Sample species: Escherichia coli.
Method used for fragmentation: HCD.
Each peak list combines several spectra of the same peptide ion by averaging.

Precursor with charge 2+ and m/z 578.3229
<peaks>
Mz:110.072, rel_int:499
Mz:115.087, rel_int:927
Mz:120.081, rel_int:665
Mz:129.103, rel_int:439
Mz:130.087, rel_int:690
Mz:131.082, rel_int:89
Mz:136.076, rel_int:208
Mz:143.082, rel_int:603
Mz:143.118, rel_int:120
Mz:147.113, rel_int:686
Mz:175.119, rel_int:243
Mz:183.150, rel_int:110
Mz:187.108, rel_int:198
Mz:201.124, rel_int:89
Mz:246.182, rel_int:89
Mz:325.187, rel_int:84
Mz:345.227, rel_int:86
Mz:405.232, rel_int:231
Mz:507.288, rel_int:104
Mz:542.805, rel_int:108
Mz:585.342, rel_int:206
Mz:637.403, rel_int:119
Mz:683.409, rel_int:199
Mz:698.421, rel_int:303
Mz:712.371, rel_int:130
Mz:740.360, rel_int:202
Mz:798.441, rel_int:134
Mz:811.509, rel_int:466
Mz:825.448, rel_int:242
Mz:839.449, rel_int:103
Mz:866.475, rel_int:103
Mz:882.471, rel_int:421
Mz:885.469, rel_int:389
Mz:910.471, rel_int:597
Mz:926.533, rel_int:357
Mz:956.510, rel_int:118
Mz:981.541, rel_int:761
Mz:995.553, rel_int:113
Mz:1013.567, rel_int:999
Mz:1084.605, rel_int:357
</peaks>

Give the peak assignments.
| m/z | ion |
|---|---|
| 325.19 | y3+ +GVK-(na) |
| 585.34 | y5+ +FL |
| 698.42 | y6+ +I |
| 811.51 | y7+ +L |
| 926.53 | y8+ +D |
| 1013.57 | y9+ +S |
| 507.29 | y9++ |
| 1084.61 | y10+ +A |
| 542.81 | y10++ |
| 143.08 | b2+ +AA |
| 995.55 | y9-H2O+ |
| 115.09 | a2+ |
| 120.08 | Imm-F |

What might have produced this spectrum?
AASDLIFLGVK plus a sodium ion in place of a proton (+21.982 Da), site not determined (high, 99%)